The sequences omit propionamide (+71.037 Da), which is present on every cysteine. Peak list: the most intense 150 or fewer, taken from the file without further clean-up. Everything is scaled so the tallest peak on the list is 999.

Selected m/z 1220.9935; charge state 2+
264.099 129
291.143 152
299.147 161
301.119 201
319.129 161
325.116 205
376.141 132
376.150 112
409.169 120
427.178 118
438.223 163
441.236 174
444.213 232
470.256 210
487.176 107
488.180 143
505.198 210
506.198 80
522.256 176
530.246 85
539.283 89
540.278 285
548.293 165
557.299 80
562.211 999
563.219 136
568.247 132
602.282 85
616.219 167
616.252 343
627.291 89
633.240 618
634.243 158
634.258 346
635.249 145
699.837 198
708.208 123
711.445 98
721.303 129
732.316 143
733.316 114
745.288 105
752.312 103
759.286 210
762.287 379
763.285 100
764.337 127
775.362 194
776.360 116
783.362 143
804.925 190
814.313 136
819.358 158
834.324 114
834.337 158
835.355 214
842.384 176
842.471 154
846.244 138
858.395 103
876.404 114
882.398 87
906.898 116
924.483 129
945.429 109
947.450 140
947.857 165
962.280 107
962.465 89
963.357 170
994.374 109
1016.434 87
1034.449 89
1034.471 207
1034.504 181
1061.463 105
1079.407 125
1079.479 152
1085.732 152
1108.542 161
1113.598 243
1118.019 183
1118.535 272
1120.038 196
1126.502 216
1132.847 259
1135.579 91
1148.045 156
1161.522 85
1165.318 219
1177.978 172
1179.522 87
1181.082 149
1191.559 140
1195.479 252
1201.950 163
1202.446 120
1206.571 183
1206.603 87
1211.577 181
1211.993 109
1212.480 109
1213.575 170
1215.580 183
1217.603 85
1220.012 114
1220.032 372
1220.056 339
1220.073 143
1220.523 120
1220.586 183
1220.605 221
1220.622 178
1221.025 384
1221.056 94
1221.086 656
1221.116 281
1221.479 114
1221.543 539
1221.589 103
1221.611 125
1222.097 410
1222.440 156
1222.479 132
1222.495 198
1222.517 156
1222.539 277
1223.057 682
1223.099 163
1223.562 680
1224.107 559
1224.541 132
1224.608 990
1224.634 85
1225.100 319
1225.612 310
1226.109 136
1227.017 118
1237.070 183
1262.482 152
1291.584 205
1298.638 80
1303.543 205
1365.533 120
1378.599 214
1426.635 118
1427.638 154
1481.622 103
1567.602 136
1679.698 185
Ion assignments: 319.129 -> y3, 376.150 -> y4, 505.198 -> y5, 562.211 -> y6, 633.240 -> y7, 762.287 -> y8, 1262.482 -> y13, 444.213 -> b4, 557.299 -> b5, 775.362 -> b6, 876.404 -> b7, 1179.522 -> b10, 1679.698 -> b15, 301.119 -> y3-H2O, 487.176 -> y5-H2O, 616.219 -> y7-NH3, 427.178 -> b4-NH3, 539.283 -> b5-H2O, 858.395 -> b7-H2O, 945.429 -> b8-H2O, 1061.463 -> b9-NH3, 1161.522 -> b10-H2O, 1211.993 -> parent-H2O(2+), 1212.480 -> parent-NH3(2+), 506.198 -> y5 isotope, 563.219 -> y6 isotope, 634.243 -> y7 isotope, 763.285 -> y8 isotope, 776.360 -> b6 isotope
Rank 1: DNLTLW[Dioxidation]TSDTQGDEAEAGEGGEN
Confidence in the match: toss-up, 40%
Other candidates: none close
Neutral mass: 2439.972 Da

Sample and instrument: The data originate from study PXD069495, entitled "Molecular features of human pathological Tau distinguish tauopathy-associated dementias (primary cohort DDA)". Biological source: Homo sapiens. Sample conditions: material: cerebral cortex; clinical group: Alzheimer disease; extract: sarkosyl-insoluble fraction. Protease used: trypsin. Note that the instrument was timsTOF Pro.